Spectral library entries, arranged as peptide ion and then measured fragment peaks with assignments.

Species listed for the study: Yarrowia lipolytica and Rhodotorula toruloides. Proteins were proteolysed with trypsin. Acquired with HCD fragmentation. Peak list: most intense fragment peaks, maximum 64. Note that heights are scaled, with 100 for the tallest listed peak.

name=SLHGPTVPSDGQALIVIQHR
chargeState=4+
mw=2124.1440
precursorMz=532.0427
* 110.070,7 imm(H)
* 136.074,14
* 147.111,6
* 159.090,10
* 173.127,9 a2
* 175.118,10 y1
* 185.091,6 int. PS
* 199.179,6
* 201.122,42 b2
* 229.117,51
* 249.158,11
* 300.117,6 int. PSD
* 312.177,7 y2
* 315.172,7
* 323.686,16
* 332.692,21
* 335.162,6
* 337.684,7 b7-18^2
* 338.182,13 b3
* 358.161,9
* 375.232,10
* 383.239,6 y6^2
* 395.204,7 b4
* 440.235,17 y3
* 478.599,78 y13^3
* 499.754,6
* 504.280,13
* 522.770,15
* 553.320,28 y4
* 556.237,16 int. PSDGQA
* 567.838,7 y10^2
* 575.292,26 b6-18
* 593.305,26 b6
* 616.349,29 y11-18^2
* 617.361,7
* 618.363,10
* 621.309,8
* 621.972,12
* 625.356,10 y11^2
* 646.366,8
* 652.389,42 y5
* 664.373,14 a7
* 668.872,23 y12^2
* 669.327,16
* 673.863,20
* 674.362,31 b7-18
* 692.370,37 b7
* 698.927,10
* 704.393,14
* 705.396,25
* 708.394,12 y13-18^2
* 708.886,6 y13-17^2
* 717.396,100 y13^2
* 750.366,6
* 765.474,30 y6
* 775.384,12
* 782.406,10
* 833.436,32
* 834.440,98
* 836.361,9
* 876.437,7
* 878.555,12 y7
* 949.600,14 y8
* 963.484,31
END
Estimated probability: 99%

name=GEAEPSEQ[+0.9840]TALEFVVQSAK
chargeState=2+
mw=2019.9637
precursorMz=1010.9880
* 128.858,6
* 159.076,7 a2
* 178.321,57
* 187.072,23 b2
* 191.758,7
* 201.087,24 int. EA
* 235.761,8
* 258.110,32 b3
* 259.539,8
* 305.184,18 y3
* 387.152,13 b4
* 433.239,12 y4
* 443.179,15 int. EPSE
* 532.312,24 y5
* 574.313,8
* 631.374,10 y6
* 778.439,22 y7
* 808.921,15 y15-18^2
* 817.921,100 y15^2
* 907.491,22 y8
* 1020.581,25 y9
* 1040.024,10
* 1091.614,22 y10
* 1192.661,28 y11
* 1193.648,11
* 1321.705,25 y12
* 1537.793,11 y14
* 1634.838,66 y15
END
Estimated probability: 98%

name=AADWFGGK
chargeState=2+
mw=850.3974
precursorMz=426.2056
* 110.071,7
* 115.078,4
* 115.086,53 a2
* 120.081,11 imm(F)
* 129.102,12 y1-18
* 130.065,4
* 130.086,4 y1-17
* 136.076,11
* 141.102,5
* 143.081,33 b2
* 143.118,9
* 147.113,10 y1
* 148.218,25
* 157.134,8
* 159.091,12 imm(W)
* 163.059,3
* 169.133,6
* 170.180,3
* 171.113,5
* 175.120,4
* 178.315,8
* 185.165,7
* 186.125,4 y2-18
* 201.123,6
* 204.135,6 y2
* 237.310,4
* 244.384,4
* 258.109,7 b3
* 261.156,36 y3
* 274.120,5 int. DW-28
* 293.651,4
* 302.115,12 int. DW
* 332.812,8
* 347.801,11
* 347.854,6
* 348.000,7
* 350.825,6
* 355.160,5
* 363.186,5
* 365.812,32
* 407.812,5
* 408.226,43 y4
* 594.307,35 y5
* 639.344,10
* 666.361,6
* 680.424,9
* 709.334,100 y6
* 763.133,4
* 780.371,30 y7
END
Estimated probability: 99%

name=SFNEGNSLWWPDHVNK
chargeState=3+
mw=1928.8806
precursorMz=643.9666
* 114.054,11
* 120.080,18 imm(F)
* 129.102,9 y1-18
* 136.075,9
* 147.112,9 y1
* 159.091,46 imm(W)
* 162.091,7
* 178.311,13
* 183.148,42
* 186.087,12
* 199.180,9
* 207.112,100 a2
* 211.143,14
* 227.175,15
* 235.108,20 b2
* 242.113,31
* 244.090,8
* 261.154,15 y2
* 285.156,10
* 298.138,7
* 313.150,11
* 315.128,14
* 331.200,11
* 355.186,8 y6^2
* 373.209,20
* 385.262,7
* 399.243,9
* 412.254,14
* 413.259,25
* 417.250,8
* 448.224,7 y7^2
* 480.293,8
* 484.328,10
* 487.256,10
* 495.299,10
* 511.326,15
* 512.327,51
* 555.449,7
* 634.834,19
* 641.314,9 y10^2
* 692.353,8
* 709.362,85 y6
* 726.859,9 y12^2
* 796.344,7
* 839.393,15 y14-18^2
* 839.879,10 y14-17^2
* 848.397,46 y14^2
* 859.456,72
* 895.443,51 y7
* 939.453,8
* 974.476,27
* 1000.417,7
* 1006.510,9
* 1007.497,7
* 1045.523,32
* 1075.524,36
* 1076.530,50
* 1081.519,36 y8
* 1082.546,7
* 1102.504,7
* 1188.549,7
* 1189.571,8
* 1194.609,8 y9
* 1199.578,7
END
Estimated probability: 99%